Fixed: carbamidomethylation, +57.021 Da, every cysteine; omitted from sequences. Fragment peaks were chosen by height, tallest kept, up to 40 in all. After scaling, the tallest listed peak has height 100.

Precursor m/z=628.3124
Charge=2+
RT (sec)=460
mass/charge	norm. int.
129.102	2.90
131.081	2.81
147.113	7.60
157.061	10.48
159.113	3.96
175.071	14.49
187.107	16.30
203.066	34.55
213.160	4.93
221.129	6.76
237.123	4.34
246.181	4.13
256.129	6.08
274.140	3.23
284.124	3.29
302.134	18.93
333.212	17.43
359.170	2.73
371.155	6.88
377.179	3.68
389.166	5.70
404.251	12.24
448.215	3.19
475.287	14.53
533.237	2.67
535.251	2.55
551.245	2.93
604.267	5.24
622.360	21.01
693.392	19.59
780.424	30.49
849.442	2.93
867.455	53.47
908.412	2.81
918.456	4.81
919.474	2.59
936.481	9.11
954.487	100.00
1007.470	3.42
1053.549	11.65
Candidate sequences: {"SDVSSSAFAASVK": "99%"}
Calculated mass: 1254.6092 Da; Precursor error: +0.8 ppm; Backbone bonds with an ion: 11 of 12; Neutral mass: 1254.610 Da
Interpreted peaks: 129.102 y1-H2O, 147.113 y1, 159.113 internal VS-CO, 175.071 a2, 187.107 internal VS, 203.066 b2, 246.181 y2, 274.140 a3, 284.124 b3-H2O, 302.134 b3, 333.212 y3, 371.155 b4-H2O, 377.179 internal SAFA, 389.166 b4, 404.251 y4, 475.287 y5, 622.360 y6, 693.392 y7, 780.424 y8, 849.442 y9-H2O, 867.455 y9, 936.481 y10-H2O, 954.487 y10, 1053.549 y11

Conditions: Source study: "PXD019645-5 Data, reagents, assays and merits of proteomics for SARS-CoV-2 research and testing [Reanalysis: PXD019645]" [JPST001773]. The peptides come from proteins digested with trypsin. Instrument: Orbitrap Fusion Lumos.